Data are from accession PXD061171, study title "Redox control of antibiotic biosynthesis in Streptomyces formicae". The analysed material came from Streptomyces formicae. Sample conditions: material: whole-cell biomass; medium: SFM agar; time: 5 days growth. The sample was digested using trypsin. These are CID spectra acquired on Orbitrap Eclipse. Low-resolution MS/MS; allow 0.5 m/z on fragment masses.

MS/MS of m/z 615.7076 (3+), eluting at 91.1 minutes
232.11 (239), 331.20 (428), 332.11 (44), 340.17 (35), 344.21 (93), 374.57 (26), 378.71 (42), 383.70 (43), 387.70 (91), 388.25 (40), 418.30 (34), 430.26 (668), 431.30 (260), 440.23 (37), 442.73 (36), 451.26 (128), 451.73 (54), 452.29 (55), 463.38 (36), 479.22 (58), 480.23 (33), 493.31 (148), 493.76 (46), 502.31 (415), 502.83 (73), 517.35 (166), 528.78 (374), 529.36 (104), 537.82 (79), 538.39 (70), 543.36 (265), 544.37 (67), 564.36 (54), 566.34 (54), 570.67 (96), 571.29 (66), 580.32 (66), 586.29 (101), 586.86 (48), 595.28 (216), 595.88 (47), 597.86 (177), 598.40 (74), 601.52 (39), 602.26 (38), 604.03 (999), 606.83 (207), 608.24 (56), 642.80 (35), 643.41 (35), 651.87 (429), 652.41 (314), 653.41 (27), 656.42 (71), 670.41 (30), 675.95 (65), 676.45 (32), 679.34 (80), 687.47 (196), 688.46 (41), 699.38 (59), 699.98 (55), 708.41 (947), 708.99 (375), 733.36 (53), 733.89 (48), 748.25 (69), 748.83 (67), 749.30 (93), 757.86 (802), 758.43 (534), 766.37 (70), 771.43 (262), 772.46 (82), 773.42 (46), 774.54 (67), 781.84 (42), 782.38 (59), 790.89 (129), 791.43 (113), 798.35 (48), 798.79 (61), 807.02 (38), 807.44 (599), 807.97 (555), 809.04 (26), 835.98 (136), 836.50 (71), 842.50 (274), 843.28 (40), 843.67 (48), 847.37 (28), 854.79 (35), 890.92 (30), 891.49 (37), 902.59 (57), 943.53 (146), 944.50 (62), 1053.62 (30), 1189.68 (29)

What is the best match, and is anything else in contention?
(tmtpro)-LVVASQTADLLVVGR (confident)

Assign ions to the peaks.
{"y2": 232.11, "y3": 331.20, "b4^2": 344.21, "b5^2": 387.70, "b1": 418.30, "y4": 430.26, "y4+i": 431.30, "b7-H2O^2": 493.31, "b7^2": 502.31, "b2": 517.35, "b8-H2O^2": 528.78, "b8^2": 537.82, "y5": 543.36, "y5+i": 544.37, "b9-H2O^2": 586.29, "b9^2": 595.28, "b3-H2O": 598.40, "y12-NH3^2 or y12-H2O^2": 606.83, "b10^2": 651.87, "y6": 656.42, "b4": 687.47, "b4+i": 688.46, "b11^2": 708.41, "b12^2": 757.86, "y7": 771.43, "y7+i": 772.46, "b5": 774.54, "b13^2": 807.44, "b14^2": 835.98, "y8": 842.50, "b6": 902.59, "y9": 943.53, "y9+i": 944.50, "b9": 1189.68}

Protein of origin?
Universal stress protein family (KY5_0123c, A0A291Q0F1), residues 251 to 265.

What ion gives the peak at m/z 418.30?
It is b1 at m/z 418.30: the first residue (L), charge 1+.